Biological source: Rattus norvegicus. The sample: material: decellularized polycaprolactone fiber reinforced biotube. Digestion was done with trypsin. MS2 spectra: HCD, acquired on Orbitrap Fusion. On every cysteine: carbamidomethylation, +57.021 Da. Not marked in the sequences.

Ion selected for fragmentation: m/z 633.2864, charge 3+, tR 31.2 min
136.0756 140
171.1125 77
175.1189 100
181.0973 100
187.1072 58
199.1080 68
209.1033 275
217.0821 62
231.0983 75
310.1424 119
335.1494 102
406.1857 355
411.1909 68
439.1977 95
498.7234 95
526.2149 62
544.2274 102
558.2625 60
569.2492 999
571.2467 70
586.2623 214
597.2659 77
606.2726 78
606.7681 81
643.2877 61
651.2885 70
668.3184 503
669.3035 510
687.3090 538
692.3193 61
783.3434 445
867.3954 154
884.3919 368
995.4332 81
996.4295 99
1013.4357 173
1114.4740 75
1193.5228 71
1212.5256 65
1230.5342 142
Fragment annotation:
- 175.12: y1 +R
- 335.15: y2 +C
- 406.19: y3 +A
- 569.25: y4 +Y
- 668.32: y5 +V
- 783.34: y6 +D
- 884.39: y7 +T
- 1013.44: y8 +E
- 1114.47: y9 +T
- 606.27: y10++ +P
- 209.10: b2 +AH
- 439.20: b4 +TE
- 586.26: b5 +F
- 687.31: b6 +T
- 1230.53: b11
- 651.29: y5-NH3
- 995.43: y8-H2O
- 1193.52: y10-H2O
- 597.27: y10-H2O++
- 669.30: b6-H2O
- 867.40: b8-H2O
- 498.72: b9-H2O++
- 1212.53: b11-H2O
- 606.77: b11-H2O++
- 171.11: int TP-CO
- 181.10: int TP-H2O
- 199.11: int TP
- 217.08: int TD
- 231.10: int TE
- 544.23: int PTETD
- 136.08: imm Y
- 996.43: y8-H2O isotope
Assignment: AHTEFTPTETDVYACR
Match probability: 0.99
Also possible: -
Modified residues: only the fixed ones; Precursor error: +3.2 ppm; Bonds covered: 13 of 15; Precursor neutral mass: 1896.837 Da; Cleavage: one end was not made by the enzyme; Order not shown by the fragments: A1-H2, T3-E4